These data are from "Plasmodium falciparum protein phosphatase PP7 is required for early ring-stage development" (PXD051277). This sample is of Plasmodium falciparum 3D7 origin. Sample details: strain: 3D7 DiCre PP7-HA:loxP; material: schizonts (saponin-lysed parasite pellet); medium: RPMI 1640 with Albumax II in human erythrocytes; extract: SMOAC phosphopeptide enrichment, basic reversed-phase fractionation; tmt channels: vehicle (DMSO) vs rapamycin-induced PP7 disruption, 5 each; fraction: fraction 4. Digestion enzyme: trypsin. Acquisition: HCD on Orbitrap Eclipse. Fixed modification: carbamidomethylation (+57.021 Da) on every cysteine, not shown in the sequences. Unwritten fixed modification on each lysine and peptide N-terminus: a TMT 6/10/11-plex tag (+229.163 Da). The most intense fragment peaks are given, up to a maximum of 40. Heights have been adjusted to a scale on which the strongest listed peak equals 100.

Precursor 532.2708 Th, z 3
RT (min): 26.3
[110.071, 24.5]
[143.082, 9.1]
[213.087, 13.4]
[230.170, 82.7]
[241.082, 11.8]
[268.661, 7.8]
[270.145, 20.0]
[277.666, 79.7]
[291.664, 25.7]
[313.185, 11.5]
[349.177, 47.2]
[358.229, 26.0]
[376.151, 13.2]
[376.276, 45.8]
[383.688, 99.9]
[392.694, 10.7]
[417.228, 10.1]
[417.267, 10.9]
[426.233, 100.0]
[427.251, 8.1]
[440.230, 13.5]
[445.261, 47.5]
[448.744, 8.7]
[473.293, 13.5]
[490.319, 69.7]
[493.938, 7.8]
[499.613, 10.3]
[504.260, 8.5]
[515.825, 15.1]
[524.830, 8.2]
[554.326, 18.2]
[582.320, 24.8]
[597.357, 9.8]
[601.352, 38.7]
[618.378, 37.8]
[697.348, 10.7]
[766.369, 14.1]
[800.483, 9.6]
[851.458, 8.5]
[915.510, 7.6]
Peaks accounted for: 376.276: y1 +K; 490.319: y2 +N; 618.378: y3 +Q; 358.229: b1 +Q; 445.261: b2 +S; 582.320: b3 +H; 291.664: b3²⁺; 697.348: b4 +D; 349.177: b4²⁺; 473.293: y2-NH3; 601.352: y3-NH3; 800.483: y5-H3PO4; 915.510: y6-H3PO4; 427.251: b2-H2O; 766.369: b5-H3PO4; 383.688: b5-H3PO4²⁺; 440.230: b6-H3PO4²⁺; 504.260: b7-H3PO4²⁺; 417.267: a2; 554.326: a3; 499.613: parent-H3PO4³⁺; 110.071: Imm-H; 230.170: intact tag
Call: QSHDS(+79.97)LQNK 0.99
Mods: phosphorylation on S5
Theoretical neutral mass: 1593.7918 Da
Precursor error: -0.8 ppm
Explained intensity: 67%
Bond coverage: 7 of 8
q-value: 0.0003
Measured neutral mass: 1593.791 Da
Order not shown by the fragments: S5-L6